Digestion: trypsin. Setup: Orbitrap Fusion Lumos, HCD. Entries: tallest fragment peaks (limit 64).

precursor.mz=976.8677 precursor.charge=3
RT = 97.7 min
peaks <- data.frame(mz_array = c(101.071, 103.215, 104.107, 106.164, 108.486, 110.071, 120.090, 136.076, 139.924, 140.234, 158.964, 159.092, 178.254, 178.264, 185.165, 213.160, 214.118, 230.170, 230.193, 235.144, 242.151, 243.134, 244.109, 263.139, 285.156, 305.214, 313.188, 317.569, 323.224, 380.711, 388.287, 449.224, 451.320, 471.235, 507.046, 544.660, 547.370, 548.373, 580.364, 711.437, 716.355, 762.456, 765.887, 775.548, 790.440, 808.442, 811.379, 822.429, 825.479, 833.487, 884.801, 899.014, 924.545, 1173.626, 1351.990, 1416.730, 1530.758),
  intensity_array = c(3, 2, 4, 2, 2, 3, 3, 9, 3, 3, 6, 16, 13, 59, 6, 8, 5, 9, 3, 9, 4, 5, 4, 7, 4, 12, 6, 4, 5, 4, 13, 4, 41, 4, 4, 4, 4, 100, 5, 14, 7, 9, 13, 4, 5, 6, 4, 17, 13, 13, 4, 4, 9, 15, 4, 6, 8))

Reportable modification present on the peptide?
Yes, specifically a TMTpro tag on K24.

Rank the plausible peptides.
LVEGILHAPDAGWGNLVYVVNYPK[TMTpro]
Posterior probability: 0.99

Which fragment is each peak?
{"110.07": "imm(H)", "136.08": "imm(Y)", "159.09": "imm(W)", "185.17": "a2", "213.16": "b2", "214.12": "internal VN", "235.14": "internal VY-CO", "244.11": "internal GW", "263.14": "internal VY", "285.16": "internal GNL", "305.21": "cleaved tag", "313.19": "internal VVN", "451.32": "y1", "471.24": "internal WGNL", "548.37": "y2", "711.44": "y3", "762.46": "b7", "765.89": "b15^2", "822.43": "b16^2", "825.48": "y4", "833.49": "b8", "924.55": "y5", "1173.63": "b12", "1416.73": "b14", "1530.76": "b15"}

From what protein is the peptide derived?
TAR DNA-binding protein 43 (Tardbp, Q921F2), residues 56 to 79.

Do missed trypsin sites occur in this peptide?
Zero.

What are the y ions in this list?
y1, y2, y3, y4 and y5.